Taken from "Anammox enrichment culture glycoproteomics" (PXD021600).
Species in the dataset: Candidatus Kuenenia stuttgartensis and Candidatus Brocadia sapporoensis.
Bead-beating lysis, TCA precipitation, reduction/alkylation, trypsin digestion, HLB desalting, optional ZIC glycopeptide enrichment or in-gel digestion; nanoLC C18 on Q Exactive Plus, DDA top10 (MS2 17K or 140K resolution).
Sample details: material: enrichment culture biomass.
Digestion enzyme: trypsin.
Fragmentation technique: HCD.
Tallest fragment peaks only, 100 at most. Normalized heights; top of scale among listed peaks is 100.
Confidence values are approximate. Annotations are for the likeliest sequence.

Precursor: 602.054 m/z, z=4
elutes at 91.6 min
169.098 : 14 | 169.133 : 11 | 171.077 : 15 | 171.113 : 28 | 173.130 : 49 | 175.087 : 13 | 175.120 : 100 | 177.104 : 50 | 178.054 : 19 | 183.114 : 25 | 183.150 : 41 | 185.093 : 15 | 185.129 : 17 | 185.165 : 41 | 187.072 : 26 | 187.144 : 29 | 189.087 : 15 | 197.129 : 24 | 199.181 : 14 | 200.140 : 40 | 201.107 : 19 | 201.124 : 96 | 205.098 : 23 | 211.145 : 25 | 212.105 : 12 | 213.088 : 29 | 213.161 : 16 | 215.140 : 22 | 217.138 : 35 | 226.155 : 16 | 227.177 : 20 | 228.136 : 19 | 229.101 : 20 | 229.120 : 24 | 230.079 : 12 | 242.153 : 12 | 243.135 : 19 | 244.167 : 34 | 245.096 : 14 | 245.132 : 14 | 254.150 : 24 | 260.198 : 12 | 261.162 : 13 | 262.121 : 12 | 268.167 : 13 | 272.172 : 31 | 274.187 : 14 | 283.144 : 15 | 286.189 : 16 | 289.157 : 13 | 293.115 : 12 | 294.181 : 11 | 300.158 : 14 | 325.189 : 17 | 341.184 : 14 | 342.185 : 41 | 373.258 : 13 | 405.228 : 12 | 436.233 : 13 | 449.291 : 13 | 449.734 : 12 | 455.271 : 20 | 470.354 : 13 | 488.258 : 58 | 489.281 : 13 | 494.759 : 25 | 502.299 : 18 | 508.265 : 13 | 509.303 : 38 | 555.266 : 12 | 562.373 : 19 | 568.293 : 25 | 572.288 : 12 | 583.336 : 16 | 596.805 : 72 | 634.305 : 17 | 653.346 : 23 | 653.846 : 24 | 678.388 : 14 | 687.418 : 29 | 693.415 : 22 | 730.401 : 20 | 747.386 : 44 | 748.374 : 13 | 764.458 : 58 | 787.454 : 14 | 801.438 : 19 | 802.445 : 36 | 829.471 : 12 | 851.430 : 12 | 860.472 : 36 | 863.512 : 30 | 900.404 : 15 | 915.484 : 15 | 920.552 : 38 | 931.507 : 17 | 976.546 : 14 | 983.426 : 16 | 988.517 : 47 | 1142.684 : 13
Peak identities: 175.120 -> y1, 274.187 -> y2, 373.258 -> y3, 494.759 -> y9 2+, 502.299 -> y4, 508.265 -> b4, 568.293 -> y10 2+, 596.805 -> y11 2+, 653.346 -> y12 2+, 653.846 -> y12 2+ M+1, 687.418 -> y6, 802.445 -> y7, 900.404 -> b7, 983.426 -> b8-H2O, 988.517 -> y9
Likeliest peptide: KFTMYNDTVIGFGEDGKEVVR (prob. 99%)
PTMs: none; Molecular formula: C107H165N27O34S; Intensity explained: 20%; Organism: Kuenenia stuttgartiensis; Measured neutral mass: 2404.187 Da; Residues whose order the peaks leave open: K1-M4, Y5-D7, T8-V9, G13-E14, G16-K17